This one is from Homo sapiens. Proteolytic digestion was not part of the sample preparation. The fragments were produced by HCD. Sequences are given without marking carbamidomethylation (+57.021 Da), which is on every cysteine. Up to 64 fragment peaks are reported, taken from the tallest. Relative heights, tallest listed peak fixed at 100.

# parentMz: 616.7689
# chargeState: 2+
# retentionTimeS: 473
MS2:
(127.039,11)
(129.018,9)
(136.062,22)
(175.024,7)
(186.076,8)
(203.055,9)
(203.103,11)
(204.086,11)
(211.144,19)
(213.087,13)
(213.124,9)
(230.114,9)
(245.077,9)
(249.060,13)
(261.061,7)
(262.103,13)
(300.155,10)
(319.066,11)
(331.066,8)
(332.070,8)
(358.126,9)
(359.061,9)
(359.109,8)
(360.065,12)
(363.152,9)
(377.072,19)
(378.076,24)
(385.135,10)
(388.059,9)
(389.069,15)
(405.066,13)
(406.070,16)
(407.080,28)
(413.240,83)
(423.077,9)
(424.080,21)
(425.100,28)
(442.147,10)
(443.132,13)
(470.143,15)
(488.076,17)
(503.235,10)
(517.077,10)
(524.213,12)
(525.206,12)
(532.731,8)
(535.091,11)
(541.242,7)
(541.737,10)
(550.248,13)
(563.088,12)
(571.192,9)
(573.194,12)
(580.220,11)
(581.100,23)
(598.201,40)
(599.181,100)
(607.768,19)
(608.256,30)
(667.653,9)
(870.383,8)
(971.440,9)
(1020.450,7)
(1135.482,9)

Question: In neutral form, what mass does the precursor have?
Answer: From (m/z − 1.00728) × 2 we get 1231.523 Da.

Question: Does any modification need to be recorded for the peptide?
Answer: Nope.

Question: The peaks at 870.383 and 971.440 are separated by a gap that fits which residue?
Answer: Subtraction gives 101.057, which matches the residue mass of threonine (T) (101.048).

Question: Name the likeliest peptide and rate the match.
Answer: PDGDEKDITQD
Assignment confidence: almost certain

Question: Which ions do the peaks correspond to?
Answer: 608.256 is precursor-NH3^2, 607.768 is precursor-H2O^2, 213.087 is b(2), 262.103 is y(2), 550.248 is b(10)^2, 541.737 is b(10)-NH3^2, 385.135 is b(4), 245.077 is y(2)-NH3, 1135.482 is y(10), 363.152 is y(3), 971.440 is b(9), 870.383 is b(8), 1020.450 is y(9), 541.242 is b(10)-H2O^2

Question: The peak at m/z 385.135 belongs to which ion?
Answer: m/z 385.135 is assigned as b(4), that is, the first 4 residues (PDGD), charge 1+.